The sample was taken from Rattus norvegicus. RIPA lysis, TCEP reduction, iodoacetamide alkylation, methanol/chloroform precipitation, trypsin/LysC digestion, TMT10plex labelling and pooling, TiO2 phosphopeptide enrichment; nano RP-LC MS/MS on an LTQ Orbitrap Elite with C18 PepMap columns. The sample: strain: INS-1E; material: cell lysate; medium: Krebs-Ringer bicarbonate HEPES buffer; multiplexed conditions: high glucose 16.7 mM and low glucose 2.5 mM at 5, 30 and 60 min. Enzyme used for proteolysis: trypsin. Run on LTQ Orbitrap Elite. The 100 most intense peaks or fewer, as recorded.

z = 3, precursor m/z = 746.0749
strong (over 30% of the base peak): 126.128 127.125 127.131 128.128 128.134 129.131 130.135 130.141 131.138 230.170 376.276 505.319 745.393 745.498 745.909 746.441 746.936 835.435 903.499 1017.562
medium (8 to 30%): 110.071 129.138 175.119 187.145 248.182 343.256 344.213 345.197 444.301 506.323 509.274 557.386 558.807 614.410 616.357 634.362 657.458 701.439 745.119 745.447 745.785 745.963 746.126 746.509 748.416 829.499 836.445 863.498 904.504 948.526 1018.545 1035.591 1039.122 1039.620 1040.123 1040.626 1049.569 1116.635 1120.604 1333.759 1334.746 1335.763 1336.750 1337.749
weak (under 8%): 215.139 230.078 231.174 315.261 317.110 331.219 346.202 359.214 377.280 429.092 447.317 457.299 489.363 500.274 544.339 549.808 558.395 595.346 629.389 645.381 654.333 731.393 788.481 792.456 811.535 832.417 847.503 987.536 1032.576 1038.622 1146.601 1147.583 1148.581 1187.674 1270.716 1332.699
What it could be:
#1 [+229.1629]-TILGSSDNVATLSNEEK[+229.1629] (prob. 99%)
Modifications: a TMT 6/10/11-plex tag on the N-terminus and a TMT 6/10/11-plex tag on K17; Elemental formula: C89[13C]8H164N22[15N]2O35; Calculated monoisotopic mass: 2235.2000 Da; Mass error: +1.3 ppm; Backbone bonds with an ion: 14 of 16; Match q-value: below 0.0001; Species: Rattus norvegicus; Measured neutral mass: 2235.203 Da; Residues whose order the peaks leave open: N8-V9, S13-N14
Annotation:
  376.276 y1 +K[+229.1629]
  505.319 y2 +E
  634.362 y3 +E
  835.435 y5 +SN
  948.526 y6 +L
  1049.569 y7 +T
  1120.604 y8 +A
  331.219 b1 +[+229.1629]-T
  444.301 b2 +I
  557.386 b3 +L
  614.410 b4 +G
  701.439 b5 +S
  788.481 b6 +S
  903.499 b7 +D
  616.357 y3-H2O
  317.110 internal SDN
  230.170 intact tag
  126.128 tag reporter
  127.125 tag reporter
  127.131 tag reporter
  128.128 tag reporter
  128.134 tag reporter
  129.131 tag reporter
  129.138 tag reporter
  130.135 tag reporter
  130.141 tag reporter
  131.138 tag reporter
  231.174 intact tag isotope
  377.280 y1 isotope
  506.323 y2 isotope
  836.445 y5 isotope
  904.504 b7 isotope